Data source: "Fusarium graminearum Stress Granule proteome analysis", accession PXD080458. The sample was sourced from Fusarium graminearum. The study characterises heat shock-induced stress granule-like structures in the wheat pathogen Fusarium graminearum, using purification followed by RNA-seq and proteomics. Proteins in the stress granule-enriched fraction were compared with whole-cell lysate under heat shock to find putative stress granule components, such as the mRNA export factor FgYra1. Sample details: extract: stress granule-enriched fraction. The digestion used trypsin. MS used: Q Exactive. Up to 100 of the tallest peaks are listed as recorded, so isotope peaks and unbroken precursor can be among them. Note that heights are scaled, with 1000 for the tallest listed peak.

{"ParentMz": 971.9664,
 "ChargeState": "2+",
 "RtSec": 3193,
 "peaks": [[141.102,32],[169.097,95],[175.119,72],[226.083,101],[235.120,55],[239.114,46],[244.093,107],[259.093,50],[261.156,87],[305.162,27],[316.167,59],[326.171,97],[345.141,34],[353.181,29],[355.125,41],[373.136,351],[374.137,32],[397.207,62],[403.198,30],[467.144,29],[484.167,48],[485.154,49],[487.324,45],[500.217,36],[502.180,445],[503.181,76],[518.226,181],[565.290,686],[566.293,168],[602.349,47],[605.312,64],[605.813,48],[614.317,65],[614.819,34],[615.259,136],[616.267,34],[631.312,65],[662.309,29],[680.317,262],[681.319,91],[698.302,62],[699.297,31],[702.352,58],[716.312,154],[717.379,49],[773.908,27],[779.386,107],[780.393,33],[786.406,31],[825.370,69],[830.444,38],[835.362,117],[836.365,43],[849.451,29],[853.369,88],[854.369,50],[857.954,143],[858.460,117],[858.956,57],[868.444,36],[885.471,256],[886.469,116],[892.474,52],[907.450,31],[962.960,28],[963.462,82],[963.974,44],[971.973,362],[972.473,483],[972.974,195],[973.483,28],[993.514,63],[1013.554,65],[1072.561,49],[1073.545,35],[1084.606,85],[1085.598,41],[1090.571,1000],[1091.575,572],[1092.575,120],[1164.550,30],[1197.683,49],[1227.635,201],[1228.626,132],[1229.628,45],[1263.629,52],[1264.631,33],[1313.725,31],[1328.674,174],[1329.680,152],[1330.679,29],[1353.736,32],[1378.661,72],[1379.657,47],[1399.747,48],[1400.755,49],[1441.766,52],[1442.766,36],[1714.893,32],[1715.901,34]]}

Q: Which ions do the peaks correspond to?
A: 175.12 -> y1; 565.29 -> y4; 680.32 -> y5; 779.39 -> y6; 892.47 -> y7; 993.51 -> y8; 1090.57 -> y9; 1227.64 -> y10; 614.32 -> y10²⁺; 1328.67 -> y11; 1441.77 -> y12; 907.45 -> y15²⁺; 244.09 -> b2; 373.14 -> b3; 502.18 -> b4; 615.26 -> b5; 716.31 -> b6; 853.37 -> b7; 1164.55 -> b10; 1263.63 -> b11; 1378.66 -> b12; 305.16 -> y2-NH3; 662.31 -> y5-H2O; 1072.56 -> y9-H2O; 1073.55 -> y9-NH3; 605.31 -> y10-H2O²⁺; 226.08 -> b2-H2O; 355.13 -> b3-H2O; 484.17 -> b4-H2O; 485.15 -> b4-NH3; 698.30 -> b6-H2O; 699.30 -> b6-NH3; 835.36 -> b7-H2O; 345.14 -> a3; 825.37 -> a7; 962.96 -> parent-H2O²⁺; 963.46 -> parent-NH3²⁺; 971.97 -> parent²⁺; 235.12 -> int HP; 239.11 -> int TH; 259.09 -> int EE; 374.14 -> b3 isotope; 503.18 -> b4 isotope; 566.29 -> y4 isotope; 605.81 -> y10-H2O²⁺ isotope; 614.82 -> y10²⁺ isotope; 616.27 -> b5 isotope; 681.32 -> y5 isotope; 780.39 -> y6 isotope; 836.37 -> b7-H2O isotope; 854.37 -> b7 isotope; 972.47 -> parent²⁺ isotope; 972.97 -> parent²⁺ 2nd isotope; 973.48 -> parent²⁺ 3rd isotope; 1091.58 -> y9 isotope; 1092.58 -> y9 2nd isotope; 1264.63 -> b11 isotope; 1329.68 -> y11 isotope; 1330.68 -> y11 2nd isotope; 1379.66 -> b12 isotope; 1442.77 -> y12 isotope

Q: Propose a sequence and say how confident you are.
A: (+42.01)-SNEEITHPTIVDGWFR - high

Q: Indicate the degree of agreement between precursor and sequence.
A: From the calculated m/z, 971.9683, an error of -2.0 ppm follows.

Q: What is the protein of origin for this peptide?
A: Uncharacterized protein (MDCFG202_LOCUS434260, A0A4U9EL66, Gibberella zeae), residues 99 to 114; it is shared, with other genes numbering 1.

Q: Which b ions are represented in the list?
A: b2, b3, b4, b5, b6, b7, b10, b11 and b12.

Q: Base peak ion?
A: At m/z 1090.571 the ion is y9, which denotes the last 9 residues (PTIVDGWFR), charge 1+.